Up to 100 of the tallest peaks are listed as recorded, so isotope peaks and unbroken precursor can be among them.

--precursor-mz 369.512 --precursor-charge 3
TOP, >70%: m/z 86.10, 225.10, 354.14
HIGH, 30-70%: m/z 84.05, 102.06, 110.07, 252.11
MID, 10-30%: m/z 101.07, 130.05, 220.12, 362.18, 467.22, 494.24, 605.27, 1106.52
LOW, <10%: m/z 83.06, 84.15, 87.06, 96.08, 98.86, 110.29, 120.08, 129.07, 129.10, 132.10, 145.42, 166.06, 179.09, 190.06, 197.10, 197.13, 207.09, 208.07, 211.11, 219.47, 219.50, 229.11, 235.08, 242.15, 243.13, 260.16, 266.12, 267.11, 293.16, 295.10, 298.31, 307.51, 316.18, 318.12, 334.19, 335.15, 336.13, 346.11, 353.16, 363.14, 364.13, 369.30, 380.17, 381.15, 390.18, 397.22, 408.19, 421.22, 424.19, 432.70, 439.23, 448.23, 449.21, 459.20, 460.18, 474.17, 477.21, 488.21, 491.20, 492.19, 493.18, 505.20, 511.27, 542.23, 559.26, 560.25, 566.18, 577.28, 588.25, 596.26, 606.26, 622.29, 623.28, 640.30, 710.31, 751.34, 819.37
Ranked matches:
* SHELENHQI [confident]
Formula: C46H71N15O17 | Theoretical neutral mass: 1105.5152 Da | Intensity explained: 73% | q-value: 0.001 | Source protein: Nuclear pore complex protein Nup98-Nup96 (NUP98, P52948)
Fragment annotation: 354.14 [b3+]; 86.10 [Imm-L/I]; 225.10 [b2+]; 102.06 [Imm-E]; 84.05 [Imm-E-H2O]; 110.07 [Imm-H]; 252.11 [int(NH)]; 467.22 [b4+]; 1106.52 [precursor+]; 494.24 [y4-NH3+]; 101.07 [Imm-Q]; 336.13 [b3-H2O+]; 511.27 [y4+]; 363.14 [int(ENH-H2O)]; 380.17 [int(NHQ)]; 449.21 [b4-H2O+]; 623.28 [y5-NH3+]; 710.31 [b6+]; 622.29 [y5-H2O+]; 243.13 [y2-NH3+]; 197.10 [a2+]; 132.10 [y1+]; 596.26 [b5+]; 439.23 [a4+]; 242.15 [y2-H2O+]; 266.12 [int(HQ)]; 207.09 [b2-H2O+]; 87.06 [Imm-N]; 640.30 [y5+]; 260.16 [y2+]; 488.21 [b8++]; 397.22 [y3+]; 424.19 [b7++]; 267.11 [int(HE)]; 381.15 [int(ENH)]

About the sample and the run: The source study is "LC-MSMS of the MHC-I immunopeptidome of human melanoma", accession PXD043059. Sample species: Homo sapiens. Conditions of this sample: extract: MHC class I immunoprecipitated peptides. Which protease was used? None; the peptides were measured undigested. Recorded on orbitrap.